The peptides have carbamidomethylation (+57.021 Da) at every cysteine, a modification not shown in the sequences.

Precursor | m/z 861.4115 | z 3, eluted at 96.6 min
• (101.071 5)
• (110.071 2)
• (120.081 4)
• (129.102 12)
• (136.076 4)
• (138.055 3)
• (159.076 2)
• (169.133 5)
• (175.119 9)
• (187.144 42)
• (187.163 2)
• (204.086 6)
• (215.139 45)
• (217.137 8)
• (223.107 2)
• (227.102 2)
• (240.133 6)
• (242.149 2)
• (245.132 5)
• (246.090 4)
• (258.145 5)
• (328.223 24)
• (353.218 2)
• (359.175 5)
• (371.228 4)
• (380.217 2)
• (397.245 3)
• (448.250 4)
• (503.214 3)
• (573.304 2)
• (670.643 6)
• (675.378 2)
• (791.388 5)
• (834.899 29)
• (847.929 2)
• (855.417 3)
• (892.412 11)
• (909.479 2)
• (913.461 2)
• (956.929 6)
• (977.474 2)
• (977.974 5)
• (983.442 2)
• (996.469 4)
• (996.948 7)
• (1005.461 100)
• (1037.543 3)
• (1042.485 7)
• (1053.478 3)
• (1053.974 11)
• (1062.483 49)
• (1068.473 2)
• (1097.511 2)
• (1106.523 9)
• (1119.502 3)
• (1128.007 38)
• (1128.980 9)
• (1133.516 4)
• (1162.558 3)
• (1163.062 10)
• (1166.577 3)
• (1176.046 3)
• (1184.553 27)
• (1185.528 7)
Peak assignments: 175.12 [y(1) +R]; 448.25 [y(4) +ATT]; 675.38 [y(6) +NI]; 909.48 [y(8) +SF]; 1037.54 [y(9) +Q]; 1166.58 [y(10) +E]; 791.39 [y(14)^2]; 834.90 [y(15)^2 +S]; 892.41 [y(16)^2 +D]; 956.93 [y(17)^2 +E]; 1005.46 [y(18)^2 +P]; 1062.48 [y(19)^2 +N]; 1128.01 [y(20)^2 +M]; 1184.55 [y(21)^2 +L]; 215.14 [b(2) +TL]; 328.22 [b(3) +L]; 573.30 [b(5) +MN]; 996.95 [y(18)-17^2]; 1053.48 [y(19)-18^2]; 1053.97 [y(19)-17^2]; 1119.50 [y(20)-17^2]; 983.44 [b(9)-18]; 187.14 [a(2)]; 217.14 [int LM-28]; 227.10 [int PE]; 245.13 [int LM]; 246.09 [int MN]; 359.18 [int LMN]; 101.07 [Q immonium]; 120.08 [F immonium]
What it could be:
1. TLLMNPEDSGSRDEQSFNIATTR | 99%
Theoretical neutral mass: 2581.2078 Da; Protein's organism: Mus musculus; Precursor neutral mass: 2581.213 Da

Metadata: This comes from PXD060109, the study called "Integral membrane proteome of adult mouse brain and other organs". The sample under study is from Mus musculus. Conditions of this sample: genotype: wild type; material: intestine; extract: integral membrane fraction (carbonate-extracted); time: adult. Digestion was done with trypsin.